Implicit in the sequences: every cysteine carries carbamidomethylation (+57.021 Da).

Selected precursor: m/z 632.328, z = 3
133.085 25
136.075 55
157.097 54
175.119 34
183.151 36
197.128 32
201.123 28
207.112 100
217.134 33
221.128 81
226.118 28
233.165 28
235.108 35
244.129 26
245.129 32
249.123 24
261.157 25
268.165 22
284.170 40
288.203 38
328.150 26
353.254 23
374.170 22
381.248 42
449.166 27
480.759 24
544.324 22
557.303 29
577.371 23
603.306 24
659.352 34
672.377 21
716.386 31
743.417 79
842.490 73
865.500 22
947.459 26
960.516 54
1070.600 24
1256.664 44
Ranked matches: {"GVSFTFGEDIVAQFLHK": "99%"}
Mods: none
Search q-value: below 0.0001
Protein match: Serine/threonine-protein phosphatase (PHATRDRAFT_50645, B7FRF1)
Species: Phaeodactylum tricornutum
Precursor neutral mass: 1893.962 Da
Order not shown by the fragments: G1-V2, F4-F6, G7-E8, D9-I10, F14-L15, H16-K17
Marked peaks:
133.085 25 ?
136.075 55 ?
157.097 54 b2
175.119 34 ?
183.151 36 ?
197.128 32 ?
201.123 28 ?
207.112 100 ?
217.134 33 ?
221.128 81 ?
226.118 28 b3-H2O
233.165 28 ?
235.108 35 ?
244.129 26 b3
245.129 32 ?
249.123 24 ?
261.157 25 ?
268.165 22 ?
284.170 40 y2
288.203 38 ?
328.150 26 ?
353.254 23 ?
374.170 22 ?
381.248 42 ?
449.166 27 int. FGED
480.759 24 ?
544.324 22 y4
557.303 29 ?
577.371 23 ?
603.306 24 ?
659.352 34 ?
672.377 21 y5
716.386 31 ?
743.417 79 y6
842.490 73 y7
865.500 22 ?
947.459 26 ?
960.516 54 ?
1070.600 24 y9
1256.664 44 y11

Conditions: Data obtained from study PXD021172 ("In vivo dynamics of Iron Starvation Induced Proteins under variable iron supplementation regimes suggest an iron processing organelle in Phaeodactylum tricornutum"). Species: Phaeodactylum tricornutum. Sample conditions: material: cells. Proteolytic enzyme: trypsin. Instrument = Q Exactive Plus.